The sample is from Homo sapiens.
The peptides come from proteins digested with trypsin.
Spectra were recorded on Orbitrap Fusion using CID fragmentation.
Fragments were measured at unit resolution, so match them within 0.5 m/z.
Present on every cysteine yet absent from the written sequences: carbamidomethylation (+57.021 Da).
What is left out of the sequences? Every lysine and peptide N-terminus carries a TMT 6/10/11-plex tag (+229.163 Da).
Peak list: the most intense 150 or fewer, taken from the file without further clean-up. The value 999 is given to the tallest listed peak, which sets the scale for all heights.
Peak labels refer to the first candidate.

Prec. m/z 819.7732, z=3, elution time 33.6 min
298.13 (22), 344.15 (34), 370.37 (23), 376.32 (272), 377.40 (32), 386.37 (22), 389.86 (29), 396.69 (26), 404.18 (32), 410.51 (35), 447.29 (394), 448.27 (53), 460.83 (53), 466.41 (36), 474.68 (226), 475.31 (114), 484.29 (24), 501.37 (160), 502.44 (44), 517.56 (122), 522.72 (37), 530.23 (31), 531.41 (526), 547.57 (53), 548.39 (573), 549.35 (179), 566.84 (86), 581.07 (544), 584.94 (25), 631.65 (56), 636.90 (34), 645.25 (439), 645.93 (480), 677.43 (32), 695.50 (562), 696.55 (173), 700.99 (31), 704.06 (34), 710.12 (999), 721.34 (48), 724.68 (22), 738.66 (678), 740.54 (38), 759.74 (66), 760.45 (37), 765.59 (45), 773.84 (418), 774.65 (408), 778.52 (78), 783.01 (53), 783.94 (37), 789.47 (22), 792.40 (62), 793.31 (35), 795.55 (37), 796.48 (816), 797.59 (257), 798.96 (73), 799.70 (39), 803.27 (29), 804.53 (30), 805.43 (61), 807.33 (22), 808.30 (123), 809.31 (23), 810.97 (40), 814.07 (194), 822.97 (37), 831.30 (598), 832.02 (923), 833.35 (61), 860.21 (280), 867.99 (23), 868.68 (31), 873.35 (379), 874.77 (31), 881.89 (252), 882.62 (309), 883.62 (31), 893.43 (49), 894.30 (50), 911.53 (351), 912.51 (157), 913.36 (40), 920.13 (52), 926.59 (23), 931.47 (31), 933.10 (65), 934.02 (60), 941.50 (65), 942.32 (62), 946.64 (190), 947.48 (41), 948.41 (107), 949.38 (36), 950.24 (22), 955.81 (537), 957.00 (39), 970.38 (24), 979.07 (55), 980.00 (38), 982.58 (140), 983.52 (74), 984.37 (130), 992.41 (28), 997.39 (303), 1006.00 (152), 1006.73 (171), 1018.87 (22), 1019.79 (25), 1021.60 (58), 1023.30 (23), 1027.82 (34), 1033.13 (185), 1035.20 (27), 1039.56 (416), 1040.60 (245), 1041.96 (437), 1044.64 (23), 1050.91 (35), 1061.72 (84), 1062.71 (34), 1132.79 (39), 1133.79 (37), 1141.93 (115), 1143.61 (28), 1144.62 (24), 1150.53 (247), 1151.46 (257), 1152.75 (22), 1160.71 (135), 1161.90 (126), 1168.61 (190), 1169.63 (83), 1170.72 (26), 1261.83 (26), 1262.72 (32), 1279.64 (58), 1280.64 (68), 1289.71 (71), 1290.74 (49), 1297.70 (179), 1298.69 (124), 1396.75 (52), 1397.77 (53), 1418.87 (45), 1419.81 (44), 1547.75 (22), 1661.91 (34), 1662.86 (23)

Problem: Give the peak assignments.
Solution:
- y1, 376.32
- y2, 447.29
- y3, 548.39
- y4, 695.50
- y5, 796.48
- y6, 911.53
- y7, 982.58
- y8, 1039.56
- y9, 1168.61
- y9++, 584.94
- y10, 1297.70
- y11, 1396.75
- y16++, 979.07
- b1, 386.37
- b2, 501.37
- b4, 721.34
- b6, 948.41
- b6++, 474.68
- b7, 1061.72
- b8, 1160.71
- b8++, 581.07
- b9, 1289.71
- b9++, 645.25
- b10, 1418.87
- b10++, 710.12
- b11++, 738.66
- b12++, 773.84
- b13, 1661.91
- b13++, 831.30
- b14++, 881.89
- b15++, 955.81
- b16++, 1006.00
- b17++, 1041.96
- y4-H2O, 677.43
- y5-H2O, 778.52
- y8-H2O, 1021.60
- y14-H2O++, 860.21
- b2-NH3, 484.29
- b6-NH3, 931.47
- b7-NH3, 1044.64
- b8-NH3, 1143.61
- b15-H2O++, 946.64
- b7++ or y3-NH3, 531.41
- p-H2O+++, 814.07
- y1 isotope, 377.40
- y2 isotope, 448.27
- b2 isotope, 502.44
- y3 isotope, 549.35
- y4 isotope, 696.55
- y5 isotope, 797.59
- y6 isotope, 912.51
- b6 isotope, 949.38
- y7 isotope, 983.52
- y8 isotope, 1040.60
- b7 isotope, 1062.71
- b8-NH3 isotope, 1144.62
- b8 isotope, 1161.90
- y9 isotope, 1169.63
- b9 isotope, 1290.74
- y10 isotope, 1298.69
- y11 isotope, 1397.77
- b10 isotope, 1419.81
- b13 isotope, 1662.86

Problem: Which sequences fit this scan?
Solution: RDYGVQLVEEGADTFTAK (99%)

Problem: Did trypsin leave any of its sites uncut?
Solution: No cut occurred after R1, so the count is 1.

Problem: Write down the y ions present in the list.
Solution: y1, y2, y3, y4, y5, y6, y7, y8, y9, y10, y11 and y16.

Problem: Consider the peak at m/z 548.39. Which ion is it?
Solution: m/z: 548.39 | Ion: y3 | Description: the last 3 residues (TAK), charge 1+